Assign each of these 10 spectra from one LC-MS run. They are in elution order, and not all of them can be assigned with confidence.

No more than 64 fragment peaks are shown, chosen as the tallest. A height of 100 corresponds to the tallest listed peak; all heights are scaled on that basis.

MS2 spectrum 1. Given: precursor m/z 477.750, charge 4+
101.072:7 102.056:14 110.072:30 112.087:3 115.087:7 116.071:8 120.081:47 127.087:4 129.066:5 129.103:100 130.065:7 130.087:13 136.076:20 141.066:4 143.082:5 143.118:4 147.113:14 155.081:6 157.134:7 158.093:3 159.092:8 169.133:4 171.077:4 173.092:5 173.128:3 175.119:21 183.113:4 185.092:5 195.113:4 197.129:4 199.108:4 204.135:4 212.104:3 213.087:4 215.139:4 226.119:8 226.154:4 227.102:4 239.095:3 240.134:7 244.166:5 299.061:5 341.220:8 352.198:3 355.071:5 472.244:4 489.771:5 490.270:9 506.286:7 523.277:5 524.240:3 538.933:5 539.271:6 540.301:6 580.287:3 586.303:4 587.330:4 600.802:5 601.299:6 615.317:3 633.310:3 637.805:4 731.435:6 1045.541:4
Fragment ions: [(147.113, "y1+ +K"), (1045.541, "y8+"), (523.277, "y8++"), (587.330, "y9++ +K"), (129.103, "y1-H2O+"), (130.087, "y1-NH3+"), (580.287, "b10-NH3++"), (637.805, "b11-NH3++"), (101.072, "imm(Q)"), (102.056, "imm(E)"), (112.087, "imm(R-NH3)"), (120.081, "imm(F)"), (159.092, "imm(W)")]
Possible peptides:
1. FKETNDKAELDRQWK (prob. 0.60)

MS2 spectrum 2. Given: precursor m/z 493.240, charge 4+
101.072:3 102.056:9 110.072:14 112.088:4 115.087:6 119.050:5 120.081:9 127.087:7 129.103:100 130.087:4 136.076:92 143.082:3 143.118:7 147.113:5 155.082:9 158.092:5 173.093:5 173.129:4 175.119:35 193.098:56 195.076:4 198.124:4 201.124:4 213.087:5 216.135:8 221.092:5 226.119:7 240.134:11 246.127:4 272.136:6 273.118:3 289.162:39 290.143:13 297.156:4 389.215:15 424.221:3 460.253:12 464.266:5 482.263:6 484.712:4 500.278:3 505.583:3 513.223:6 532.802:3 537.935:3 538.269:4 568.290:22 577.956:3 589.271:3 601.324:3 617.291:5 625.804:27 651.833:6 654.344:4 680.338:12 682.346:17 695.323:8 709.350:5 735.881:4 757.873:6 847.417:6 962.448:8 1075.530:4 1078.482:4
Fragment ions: [(175.119, "y1+ +R"), (289.162, "y2+ +N"), (695.323, "y6+"), (568.290, "y10++"), (625.804, "y11++ +N(deam)"), (682.346, "y12++ +L"), (221.092, "b2+ +GY"), (158.092, "y1-NH3+"), (272.136, "y2-NH3+"), (617.291, "y11-NH3++"), (193.098, "a2+"), (102.056, "imm(E)"), (110.072, "imm(H)"), (112.088, "imm(R-NH3)"), (136.076, "imm(Y)")]
Possible peptides:
1. GYEEKLN(deam)GNLRPHGDNR (prob. 0.90)
Mods: deamidation on N7

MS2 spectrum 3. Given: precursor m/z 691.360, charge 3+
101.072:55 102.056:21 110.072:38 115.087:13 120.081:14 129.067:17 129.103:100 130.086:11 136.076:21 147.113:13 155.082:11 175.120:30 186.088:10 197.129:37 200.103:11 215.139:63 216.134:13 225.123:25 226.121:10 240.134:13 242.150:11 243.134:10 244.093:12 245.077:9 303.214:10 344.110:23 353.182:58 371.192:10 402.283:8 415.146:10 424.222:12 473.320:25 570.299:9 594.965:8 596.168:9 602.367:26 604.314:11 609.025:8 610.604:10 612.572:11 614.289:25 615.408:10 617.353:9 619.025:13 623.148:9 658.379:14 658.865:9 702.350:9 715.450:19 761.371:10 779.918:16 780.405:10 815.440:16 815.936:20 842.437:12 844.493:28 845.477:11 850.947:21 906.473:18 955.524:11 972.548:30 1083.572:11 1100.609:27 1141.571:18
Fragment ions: [(147.113, "y1+ +K"), (303.214, "y2+ +R"), (402.283, "y3+ +V"), (473.320, "y4+ +A"), (602.367, "y5+ +E"), (715.450, "y6+ +L"), (844.493, "y7+ +E"), (972.548, "y8+ +Q"), (1100.609, "y9+ +Q"), (658.379, "y11++ +SK"), (779.918, "y13++ +NE"), (815.440, "y14++ +A"), (850.947, "y15++ +A"), (243.134, "b2+ +EL"), (371.192, "b3+ +Q"), (129.103, "y1-H2O+"), (130.086, "y1-NH3+"), (955.524, "y8-NH3+"), (1083.572, "y9-NH3+"), (842.437, "y15-NH3++"), (906.473, "y16-NH3++"), (225.123, "b2-H2O+"), (353.182, "b3-H2O+"), (424.222, "b4-H2O+"), (102.056, "a1+"), (215.139, "a2+"), (186.088, "internal-AN"), (200.103, "internal-QA"), (216.134, "internal-SK"), (242.150, "internal-LQ"), (244.093, "internal-NE"), (101.072, "imm(Q)"), (815.936, "y14++ isotope")]
Possible peptides:
1. ELQAANESKQQELEAVRK isolated at M+1 (prob. 0.70)
2. ELQAAN(deam)ESKQQELEAVRK (prob. 0.20)

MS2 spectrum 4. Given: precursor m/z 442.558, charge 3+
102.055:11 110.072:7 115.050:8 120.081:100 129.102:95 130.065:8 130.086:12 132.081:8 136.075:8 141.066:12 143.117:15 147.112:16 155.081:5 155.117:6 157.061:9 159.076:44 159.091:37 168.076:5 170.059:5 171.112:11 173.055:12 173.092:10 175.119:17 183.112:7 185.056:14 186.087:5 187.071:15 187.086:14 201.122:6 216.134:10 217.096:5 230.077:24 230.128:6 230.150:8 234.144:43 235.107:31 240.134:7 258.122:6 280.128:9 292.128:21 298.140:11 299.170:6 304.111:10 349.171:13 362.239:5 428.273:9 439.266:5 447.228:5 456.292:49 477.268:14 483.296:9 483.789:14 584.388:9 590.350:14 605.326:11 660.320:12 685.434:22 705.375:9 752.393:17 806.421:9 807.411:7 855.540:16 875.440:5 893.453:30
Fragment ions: [(147.112, "y1+ +K"), (234.144, "y2+ +S"), (349.171, "y3+ +D"), (477.268, "y4+ +K"), (590.350, "y5+ +I"), (705.375, "y6+ +D"), (806.421, "y7+ +T"), (893.453, "y8+ +S"), (447.228, "y8++"), (171.112, "b2+ +IG"), (129.102, "y1-H2O+"), (130.086, "y1-NH3+"), (216.134, "y2-H2O+"), (230.128, "y4-H2O++"), (875.440, "y8-H2O+"), (143.117, "a2+"), (304.111, "internal-STD"), (120.081, "imm(F)")]
Possible peptides:
1. IGN(deam)FSTDIKDSK (prob. 0.99)
Mods: deamidation on N3

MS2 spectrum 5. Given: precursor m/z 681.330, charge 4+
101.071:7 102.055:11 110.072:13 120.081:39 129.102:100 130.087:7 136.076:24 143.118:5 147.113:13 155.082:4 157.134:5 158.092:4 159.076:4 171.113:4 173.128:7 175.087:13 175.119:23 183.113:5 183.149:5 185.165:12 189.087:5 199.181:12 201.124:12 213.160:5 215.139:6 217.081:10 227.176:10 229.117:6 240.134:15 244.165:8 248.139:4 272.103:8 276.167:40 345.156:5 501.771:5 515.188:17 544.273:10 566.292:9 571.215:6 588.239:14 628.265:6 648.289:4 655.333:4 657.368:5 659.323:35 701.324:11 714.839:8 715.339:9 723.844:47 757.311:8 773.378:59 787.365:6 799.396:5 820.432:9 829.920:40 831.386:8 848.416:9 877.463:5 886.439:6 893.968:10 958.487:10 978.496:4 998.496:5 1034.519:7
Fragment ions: [(175.119, "y1+ +R"), (276.167, "y2+ +T"), (648.289, "y5+ +ENE"), (501.771, "y8++ +VVR"), (566.292, "y9++ +E"), (659.323, "y11++ +GE"), (723.844, "y12++ +E"), (773.378, "y13++ +V"), (829.920, "y14++ +L"), (893.968, "y15++ +K"), (958.487, "y16++ +E"), (158.092, "y1-NH3+"), (787.365, "y6-NH3+"), (886.439, "y7-NH3+"), (714.839, "y12-H2O++"), (185.165, "internal-LV-CO"), (201.124, "internal-DI-CO"), (213.160, "internal-LV"), (229.117, "internal-DI"), (101.071, "imm(Q)"), (102.055, "imm(E)"), (120.081, "imm(F)"), (715.339, "y12-H2O++ isotope")]
Possible peptides:
1. (ac)-M(ox)FNQDIEKLVEGEEVVRENETR (prob. 0.99)
Mods: acetylation on the N-terminus and oxidation on M1

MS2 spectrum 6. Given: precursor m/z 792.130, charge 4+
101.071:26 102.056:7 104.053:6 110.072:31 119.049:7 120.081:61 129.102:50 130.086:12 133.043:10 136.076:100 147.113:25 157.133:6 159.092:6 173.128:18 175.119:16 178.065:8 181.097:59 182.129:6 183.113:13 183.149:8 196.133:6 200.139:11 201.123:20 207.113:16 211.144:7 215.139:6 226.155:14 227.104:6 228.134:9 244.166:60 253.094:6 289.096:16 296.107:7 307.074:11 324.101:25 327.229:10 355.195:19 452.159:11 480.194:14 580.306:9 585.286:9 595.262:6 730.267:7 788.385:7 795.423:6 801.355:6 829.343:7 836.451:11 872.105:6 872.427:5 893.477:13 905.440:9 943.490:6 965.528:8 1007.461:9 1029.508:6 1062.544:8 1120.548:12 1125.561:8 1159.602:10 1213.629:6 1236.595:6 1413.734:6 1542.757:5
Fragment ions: [(147.113, "y1+ +K"), (244.166, "y2+ +P"), (585.286, "y5+ +PDE"), (795.423, "y7+ +PL"), (893.477, "y16++"), (872.105, "y23+++"), (324.101, "b2+ +YC(cam)"), (452.159, "b3+ +Q"), (129.102, "y1-H2O+"), (130.086, "y1-NH3+"), (226.155, "y2-H2O+"), (355.195, "y3-H2O+"), (296.107, "a2+"), (173.128, "internal-SL-CO"), (183.113, "internal-SL-H2O"), (183.149, "internal-PL-CO"), (200.139, "internal-QV-CO"), (201.123, "internal-SL"), (211.144, "internal-PL"), (227.104, "internal-EP"), (228.134, "internal-QV"), (253.094, "internal-DH"), (289.096, "internal-C(cam)Q"), (101.071, "imm(Q)"), (102.056, "imm(E)"), (110.072, "imm(H)"), (120.081, "imm(F)"), (133.043, "imm(C(cam))"), (136.076, "imm(Y)")]
Possible peptides:
1. YC(cam)QVSFQDDHVSLESAFTVRPLPDEPK isolated at M+1 (prob. 0.85)
Mods: carbamidomethylation on C2

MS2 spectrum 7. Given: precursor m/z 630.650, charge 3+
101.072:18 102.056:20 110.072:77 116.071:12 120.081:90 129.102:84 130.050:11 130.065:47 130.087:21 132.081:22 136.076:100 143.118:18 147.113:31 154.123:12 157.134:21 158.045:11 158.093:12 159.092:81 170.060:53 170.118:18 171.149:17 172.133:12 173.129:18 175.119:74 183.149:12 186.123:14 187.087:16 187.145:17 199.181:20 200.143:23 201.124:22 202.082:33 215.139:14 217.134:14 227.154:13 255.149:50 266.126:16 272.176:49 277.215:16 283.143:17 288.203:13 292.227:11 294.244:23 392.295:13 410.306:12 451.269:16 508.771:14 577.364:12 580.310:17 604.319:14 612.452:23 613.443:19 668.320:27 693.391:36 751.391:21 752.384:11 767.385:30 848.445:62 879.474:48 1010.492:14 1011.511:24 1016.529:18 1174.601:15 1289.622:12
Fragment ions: [(175.119, "y1+ +R"), (288.203, "y2+ +I"), (451.269, "y3+ +Y"), (580.310, "y4+ +E"), (693.391, "y5+ +L"), (879.474, "y6+ +W"), (1016.529, "y7+ +H"), (508.771, "y7++"), (1174.601, "y9+ +GT"), (1289.622, "y10+ +D"), (158.093, "y1-NH3+"), (272.176, "a2+"), (102.056, "imm(E)"), (110.072, "imm(H)"), (136.076, "imm(Y)"), (159.092, "imm(W)")]
Possible peptides:
1. WLSNVDGTHWLEYIR isolated at M+1 (prob. 0.90)
Mods: none
Another precursor seems to contribute: HQISMAVIYPFMQGLR (3+), giving b2+ 266.126, b6+ 668.320, y6+ 751.391, b7+ 767.385, y7+ 848.445, y8+ 1011.511

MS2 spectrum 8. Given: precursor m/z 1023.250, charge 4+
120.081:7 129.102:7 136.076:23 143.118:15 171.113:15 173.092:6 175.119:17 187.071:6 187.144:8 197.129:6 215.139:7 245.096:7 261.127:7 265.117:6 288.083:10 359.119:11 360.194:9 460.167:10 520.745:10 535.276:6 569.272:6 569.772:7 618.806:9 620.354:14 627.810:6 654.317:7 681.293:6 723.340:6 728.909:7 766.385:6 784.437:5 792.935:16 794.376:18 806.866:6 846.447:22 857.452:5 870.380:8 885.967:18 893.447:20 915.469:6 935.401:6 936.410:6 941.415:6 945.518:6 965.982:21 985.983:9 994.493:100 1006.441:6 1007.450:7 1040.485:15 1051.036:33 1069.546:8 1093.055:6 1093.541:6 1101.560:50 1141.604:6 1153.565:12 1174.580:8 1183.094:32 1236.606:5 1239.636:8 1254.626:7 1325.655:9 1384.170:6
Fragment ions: [(175.119, "y1+ +R"), (620.354, "y5+"), (846.447, "y7+ +PE"), (945.518, "y8+ +V"), (728.909, "y13++"), (792.935, "y14++ +Q"), (857.452, "y15++ +E"), (885.967, "y16++ +G"), (965.982, "y17++ +C(cam)"), (994.493, "y18++ +G"), (1051.036, "y19++ +L"), (1101.560, "y20++ +T"), (1183.094, "y21++ +Y"), (1239.636, "y22++ +L"), (171.113, "b2+ +VA"), (681.293, "b7+"), (794.376, "b8+ +L"), (893.447, "b9+ +V"), (1040.485, "b10+ +M(ox)"), (520.745, "b10++"), (1153.565, "b11+ +L"), (1254.626, "b12+ +T"), (627.810, "b12++"), (1325.655, "b13+ +A"), (806.866, "b16++ +DGD"), (1141.604, "y10-NH3+"), (985.983, "y18-NH3++"), (1093.055, "y20-NH3++"), (1174.580, "y21-NH3++"), (1236.606, "b12-H2O+"), (618.806, "b12-H2O++"), (143.118, "a2+"), (766.385, "a8+"), (173.092, "internal-TA"), (187.071, "internal-AD"), (187.144, "internal-LT-CO"), (197.129, "internal-VP"), (215.139, "internal-LT"), (261.127, "internal-M(ox)L"), (265.117, "internal-YT"), (288.083, "internal-DGD"), (359.119, "internal-ADGD"), (360.194, "internal-LVM(ox)"), (120.081, "imm(F)"), (136.076, "imm(Y)")]
Possible peptides:
1. VASGNDHLVM(ox)LTADGDLYTLGC(cam)GEQGQLGRVPELFANR (prob. 0.99)
Mods: oxidation on M10 and carbamidomethylation on C22

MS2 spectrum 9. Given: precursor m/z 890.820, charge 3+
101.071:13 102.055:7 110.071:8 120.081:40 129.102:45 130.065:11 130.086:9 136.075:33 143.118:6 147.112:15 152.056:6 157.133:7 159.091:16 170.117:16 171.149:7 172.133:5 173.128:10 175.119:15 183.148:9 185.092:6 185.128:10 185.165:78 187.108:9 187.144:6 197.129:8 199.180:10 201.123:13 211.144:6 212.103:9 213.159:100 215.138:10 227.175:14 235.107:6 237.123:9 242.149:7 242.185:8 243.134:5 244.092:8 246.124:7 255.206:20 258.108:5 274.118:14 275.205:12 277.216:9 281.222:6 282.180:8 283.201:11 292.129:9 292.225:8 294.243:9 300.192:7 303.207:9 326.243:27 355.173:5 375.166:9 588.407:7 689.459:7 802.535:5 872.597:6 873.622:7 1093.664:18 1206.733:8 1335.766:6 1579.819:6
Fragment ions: [(147.112, "y1+ +K"), (275.205, "y2+ +K"), (588.407, "y5+ +SLL"), (689.459, "y6+ +T"), (802.535, "y7+ +L"), (1093.664, "y10+ +GSF"), (1206.733, "y11+ +L"), (1335.766, "y12+ +E"), (213.159, "b2+ +VL"), (326.243, "b3+ +L"), (129.102, "y1-H2O+"), (130.086, "y1-NH3+"), (185.165, "a2+"), (173.128, "internal-SL-CO"), (187.108, "internal-VS"), (187.144, "internal-LT-CO"), (197.129, "internal-LT-H2O"), (199.180, "internal-LL-CO"), (201.123, "internal-SL"), (215.138, "internal-LT"), (227.175, "internal-LL"), (235.107, "internal-SF"), (242.185, "internal-LK"), (243.134, "internal-EL"), (244.092, "internal-QD"), (246.124, "internal-SW-CO"), (274.118, "internal-SW"), (282.180, "internal-LVS-H2O"), (292.129, "internal-YQ"), (300.192, "internal-LVS"), (375.166, "internal-SWT"), (101.071, "imm(Q)"), (102.055, "imm(E)"), (120.081, "imm(F)"), (136.075, "imm(Y)"), (159.091, "imm(W)")]
Possible peptides:
1. VLLVSWTYQDEELGSFLTSLLKK isolated at M+1 (prob. 0.90)
Mods: none

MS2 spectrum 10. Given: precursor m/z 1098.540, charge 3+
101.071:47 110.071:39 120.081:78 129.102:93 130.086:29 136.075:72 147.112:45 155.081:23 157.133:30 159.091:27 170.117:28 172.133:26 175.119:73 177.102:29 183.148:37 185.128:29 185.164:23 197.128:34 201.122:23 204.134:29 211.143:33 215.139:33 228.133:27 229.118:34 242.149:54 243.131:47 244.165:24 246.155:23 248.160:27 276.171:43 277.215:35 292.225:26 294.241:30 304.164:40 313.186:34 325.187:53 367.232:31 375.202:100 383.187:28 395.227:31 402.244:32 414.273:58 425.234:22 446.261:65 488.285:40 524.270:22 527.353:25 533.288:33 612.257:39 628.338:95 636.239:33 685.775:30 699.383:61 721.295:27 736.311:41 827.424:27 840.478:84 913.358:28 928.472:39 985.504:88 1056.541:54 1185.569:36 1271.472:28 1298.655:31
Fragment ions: [(175.119, "y1+ +R"), (246.155, "y2+ +A"), (402.244, "y4+ +GV"), (628.338, "y6+ +PE"), (699.383, "y7+ +A"), (827.424, "y8+ +Q"), (928.472, "y9+ +T"), (985.504, "y10+ +G"), (1056.541, "y11+ +A"), (1185.569, "y12+ +E"), (1298.655, "y13+ +L"), (612.257, "b7+"), (913.358, "b9+ +DW"), (1271.472, "b13+"), (228.133, "internal-GVA"), (242.149, "internal-AVA"), (313.186, "internal-ALQ"), (383.187, "internal-PEGV"), (101.071, "imm(Q)"), (159.091, "imm(W)")]
Possible peptides:
1. DPGGDGIDWGDDAVALQITVLEAGTQAPEGVAR (prob. 0.90)
Mods: none

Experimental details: Material from Homo sapiens was analysed. Experimental condition: material: peripheral blood mononuclear cells; treatment: inflammatory stimulation; extract: nuclear proteins; method: Q Exactive LC-MS/MS. Digested with trypsin. Which fragmentation method? HCD.